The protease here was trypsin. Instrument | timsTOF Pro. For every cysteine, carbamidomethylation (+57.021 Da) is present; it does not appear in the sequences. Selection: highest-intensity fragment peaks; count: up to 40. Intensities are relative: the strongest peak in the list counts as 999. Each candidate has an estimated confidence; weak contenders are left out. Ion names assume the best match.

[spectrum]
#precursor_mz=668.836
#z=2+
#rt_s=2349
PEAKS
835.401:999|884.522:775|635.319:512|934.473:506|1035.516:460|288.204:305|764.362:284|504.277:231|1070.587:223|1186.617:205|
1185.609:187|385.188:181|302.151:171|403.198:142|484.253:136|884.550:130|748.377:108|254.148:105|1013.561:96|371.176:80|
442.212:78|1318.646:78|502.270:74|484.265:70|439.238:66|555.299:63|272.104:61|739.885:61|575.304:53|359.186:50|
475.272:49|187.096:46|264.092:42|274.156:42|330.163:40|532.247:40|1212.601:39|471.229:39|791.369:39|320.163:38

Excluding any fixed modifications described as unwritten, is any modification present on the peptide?
No modification to report.

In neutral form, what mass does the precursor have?
In daltons, 1335.657, from (m/z − 1.00728) × 2.

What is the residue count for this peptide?
It contains 12 residues.

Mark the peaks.
y2 at 288.204, y4 at 504.277, y5 at 635.319, y6 at 764.362, y7 at 835.401, y8 at 934.473, y9 at 1035.516, b3 at 302.151, b4 at 403.198, b5 at 502.270, b4-18 at 385.188, b6-18 at 555.299, a3 at 274.156

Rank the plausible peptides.
MGLTVAEMTDLR, probability 99%